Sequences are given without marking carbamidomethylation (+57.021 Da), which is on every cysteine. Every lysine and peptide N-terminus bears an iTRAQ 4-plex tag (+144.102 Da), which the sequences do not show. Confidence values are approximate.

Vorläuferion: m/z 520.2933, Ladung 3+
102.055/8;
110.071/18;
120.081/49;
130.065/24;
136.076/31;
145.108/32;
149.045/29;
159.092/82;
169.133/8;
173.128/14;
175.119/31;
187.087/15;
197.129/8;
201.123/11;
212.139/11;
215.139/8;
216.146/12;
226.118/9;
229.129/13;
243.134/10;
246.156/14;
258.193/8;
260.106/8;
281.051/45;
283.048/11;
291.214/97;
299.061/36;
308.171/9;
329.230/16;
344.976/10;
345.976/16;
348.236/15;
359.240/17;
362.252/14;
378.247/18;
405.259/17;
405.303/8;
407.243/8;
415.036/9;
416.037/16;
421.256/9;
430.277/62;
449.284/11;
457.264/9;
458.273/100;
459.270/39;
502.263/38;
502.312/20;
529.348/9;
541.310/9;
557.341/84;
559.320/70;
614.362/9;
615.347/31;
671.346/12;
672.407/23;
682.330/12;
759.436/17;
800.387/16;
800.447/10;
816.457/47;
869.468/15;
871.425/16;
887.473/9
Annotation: {"102.055": "Imm-E", "145.108": "tag ion", "159.092": "Imm-W", "173.128": "int. SL-CO", "175.119": "y1", "201.123": "int. SL", "215.139": "int. LE-CO", "216.146": "b1", "229.129": "y2-NH3", "243.134": "int. LE", "246.156": "y2", "329.230": "b2", "359.240": "y3", "430.277": "y4", "458.273": "b3", "529.348": "a4", "541.310": "y5-H2O", "557.341": "b4", "559.320": "y5", "672.407": "y6", "759.436": "y7", "800.447": "b6", "816.457": "y8", "869.468": "b7-H2O", "887.473": "b7"}
Top candidate: ALEVWGSLEALAR (99%)
Modified residues: only the fixed ones; Molecular formula: C68[13C]3H115N18[15N]O20; Monoisotopic mass: 1557.8637 Da; Precursor mass error: -3.6 ppm; Share of listed intensity explained: 48%; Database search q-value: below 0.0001; Source protein: Proton-coupled zinc antiporter SLC30A9, mitochondrial (Slc30a9, Q5IRJ6); Location: 176-188; Protein's organism: Mus musculus; Residues the ladder does not order: none

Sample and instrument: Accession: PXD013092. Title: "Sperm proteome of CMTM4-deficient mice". Organism of origin: Mus musculus. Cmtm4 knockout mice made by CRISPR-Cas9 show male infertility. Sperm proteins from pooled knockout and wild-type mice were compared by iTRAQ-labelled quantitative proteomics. Conditions of this sample: material: sperm; itraq mix: Cmtm4 knockout and wild type. For digestion, trypsin was used. These spectra were measured on Q Exactive.